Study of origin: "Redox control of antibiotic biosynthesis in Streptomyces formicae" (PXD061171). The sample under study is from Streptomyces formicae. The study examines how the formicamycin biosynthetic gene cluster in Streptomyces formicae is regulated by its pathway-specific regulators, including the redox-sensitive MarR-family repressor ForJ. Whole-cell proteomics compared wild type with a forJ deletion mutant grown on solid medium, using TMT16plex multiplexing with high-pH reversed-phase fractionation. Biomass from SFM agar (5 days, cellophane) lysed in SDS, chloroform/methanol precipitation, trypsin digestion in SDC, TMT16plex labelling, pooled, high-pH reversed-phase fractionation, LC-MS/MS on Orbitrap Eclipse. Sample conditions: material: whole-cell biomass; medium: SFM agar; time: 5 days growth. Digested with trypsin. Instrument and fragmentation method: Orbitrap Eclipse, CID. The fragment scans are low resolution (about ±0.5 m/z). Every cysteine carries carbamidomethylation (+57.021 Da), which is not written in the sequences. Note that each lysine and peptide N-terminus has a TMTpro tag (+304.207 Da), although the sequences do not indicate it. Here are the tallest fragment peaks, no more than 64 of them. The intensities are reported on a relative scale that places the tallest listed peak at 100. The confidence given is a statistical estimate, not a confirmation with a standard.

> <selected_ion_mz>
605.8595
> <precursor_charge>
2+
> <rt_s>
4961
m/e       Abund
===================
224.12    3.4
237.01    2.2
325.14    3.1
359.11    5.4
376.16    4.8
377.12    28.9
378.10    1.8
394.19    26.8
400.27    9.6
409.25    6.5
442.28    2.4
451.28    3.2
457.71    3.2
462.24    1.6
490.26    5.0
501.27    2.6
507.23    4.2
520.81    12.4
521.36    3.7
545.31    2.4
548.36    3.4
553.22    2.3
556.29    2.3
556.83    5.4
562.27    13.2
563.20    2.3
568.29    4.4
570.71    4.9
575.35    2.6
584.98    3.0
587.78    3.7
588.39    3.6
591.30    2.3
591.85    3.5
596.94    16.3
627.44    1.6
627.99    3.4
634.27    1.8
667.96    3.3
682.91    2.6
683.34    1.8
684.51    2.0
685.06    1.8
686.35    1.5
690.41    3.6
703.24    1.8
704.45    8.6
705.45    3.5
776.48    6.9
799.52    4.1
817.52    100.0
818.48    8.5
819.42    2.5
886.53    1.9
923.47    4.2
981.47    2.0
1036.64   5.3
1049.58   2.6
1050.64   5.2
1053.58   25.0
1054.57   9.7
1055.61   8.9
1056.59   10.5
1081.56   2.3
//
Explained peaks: y6 690.41, b2 521.36, b5 776.48, b6 923.47, b7 1036.64, prec-H2O²⁺ 596.94
Suggested sequence: SELAAFLR
Conf.: 90%
Mass error: +0.2 ppm | Matched intensity: 9% | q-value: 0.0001 | Precursor neutral mass: 1209.704 Da | Residues whose order the peaks leave open: S1-E2, L3-A5